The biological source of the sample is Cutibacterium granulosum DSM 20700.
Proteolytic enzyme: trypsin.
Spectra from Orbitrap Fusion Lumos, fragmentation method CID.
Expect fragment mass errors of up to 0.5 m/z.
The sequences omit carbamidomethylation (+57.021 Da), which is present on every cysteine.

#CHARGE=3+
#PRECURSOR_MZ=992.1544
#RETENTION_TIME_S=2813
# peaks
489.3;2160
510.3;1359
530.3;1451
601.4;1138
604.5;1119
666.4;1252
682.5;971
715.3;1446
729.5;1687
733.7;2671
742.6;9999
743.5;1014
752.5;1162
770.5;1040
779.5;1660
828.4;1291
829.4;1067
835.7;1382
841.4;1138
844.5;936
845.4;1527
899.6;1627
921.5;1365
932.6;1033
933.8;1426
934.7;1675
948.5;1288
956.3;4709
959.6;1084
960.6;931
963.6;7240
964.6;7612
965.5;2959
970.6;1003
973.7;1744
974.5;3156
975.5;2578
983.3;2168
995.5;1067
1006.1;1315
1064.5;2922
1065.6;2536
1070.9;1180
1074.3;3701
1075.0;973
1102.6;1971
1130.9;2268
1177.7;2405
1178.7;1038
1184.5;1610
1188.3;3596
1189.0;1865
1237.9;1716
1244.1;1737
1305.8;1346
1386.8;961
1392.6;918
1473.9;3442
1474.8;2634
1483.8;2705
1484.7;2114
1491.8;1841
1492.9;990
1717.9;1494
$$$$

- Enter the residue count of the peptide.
  Its length is 27 residues.

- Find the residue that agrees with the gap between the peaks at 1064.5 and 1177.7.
  The observed gap, 113.2, agrees with the residue mass of leucine or isoleucine (L/I), 113.1.

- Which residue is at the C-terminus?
  Lysine, K.

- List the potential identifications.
  SSYYVDIHVIQSVPPSNVNRDDTGSPK
Confidence in the match: 99%

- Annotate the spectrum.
  y5	489.3
y6	604.5
y13	1386.8
y14	1483.8
y14++	742.6
y16++	835.7
y17++	899.6
y18++	956.3
y20++	1074.3
y21++	1130.9
y22++	1188.3
y23++	1237.9
y26+++	963.6
b6	715.3
b7	828.4
b9	1064.5
b10	1177.7
b11	1305.8
b13	1491.8
b10 M+1	1178.7
y14 M+1	1484.7
b13 M+1	1492.9

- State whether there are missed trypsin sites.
  Yes, 1; the enzyme did not cut after R20.